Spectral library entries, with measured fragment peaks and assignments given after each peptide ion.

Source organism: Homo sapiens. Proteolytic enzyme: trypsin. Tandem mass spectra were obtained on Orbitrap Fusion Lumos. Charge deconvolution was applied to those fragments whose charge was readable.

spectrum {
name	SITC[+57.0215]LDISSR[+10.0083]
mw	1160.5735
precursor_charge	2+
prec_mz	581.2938
119.082|3
120.081|6
126.055|3
129.103|2
136.076|4
155.127|2
171.149|14
173.129|47 a_2
185.128|2 y_1
185.165|2
195.113|5
199.108|2
199.144|8
201.124|16 b_2
249.124|4
262.086|9 internal-TC[+57.0215]
300.156|2
302.172|6 b_3
359.066|2
359.192|9 y_3
375.171|2 internal-ITC[+57.0215]
387.225|12
450.288|4
472.277|8 y_4
484.277|38
542.272|4
587.303|26 y_5
634.326|3
665.335|5
665.787|4
700.387|33 y_6
741.296|2
778.419|2
849.457|2
860.418|38 y_7
870.458|3
961.465|100 y_8
964.485|17
1143.572|12
1198.527|3
}
Reliability: high, 99%

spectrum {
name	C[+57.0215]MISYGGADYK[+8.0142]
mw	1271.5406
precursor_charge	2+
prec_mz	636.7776
110.071|12
136.076|8 imm. Y
145.097|9
147.113|11
155.082|10
173.092|14
202.082|10
216.080|37
227.085|10
242.150|18
245.096|9
246.181|8
258.109|8
264.084|34 a_2
292.079|38 b_2
318.190|14 y_2
405.163|12 b_3
487.251|8
618.299|20 y_6
628.327|9
728.419|11
765.426|65
781.362|19 y_7
785.441|100
830.438|14
868.394|80 y_8
898.525|14
901.433|12
915.386|18
959.482|15
981.478|66 y_9
1004.554|68
1012.557|11
1014.518|12
1028.472|18
1029.547|9
1030.519|76
1079.560|8
1099.600|18
1136.585|23
}
Reliability: high, 99%

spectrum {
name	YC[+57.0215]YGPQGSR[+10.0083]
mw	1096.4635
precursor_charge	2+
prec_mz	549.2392
110.071|10
120.081|5
129.102|9
136.075|43 imm. Y
137.116|8
147.112|4
155.127|7
181.097|21
185.127|4 y_1
195.087|5
200.139|5
284.160|6
296.106|10 a_2
307.074|6
318.191|5
324.101|25 b_2
329.179|6 y_3
375.889|11
455.748|6
519.685|4
539.773|4
554.292|10 y_5
611.313|43 y_6
632.326|8
666.283|4
726.366|9
758.362|8
774.377|100 y_7
779.374|12
797.403|17
861.396|10
871.438|9
910.487|9
934.406|17 y_8
959.492|14
997.505|5
1023.555|58
1079.551|14
1096.553|90
1473.902|4
}
Reliability: high, 99%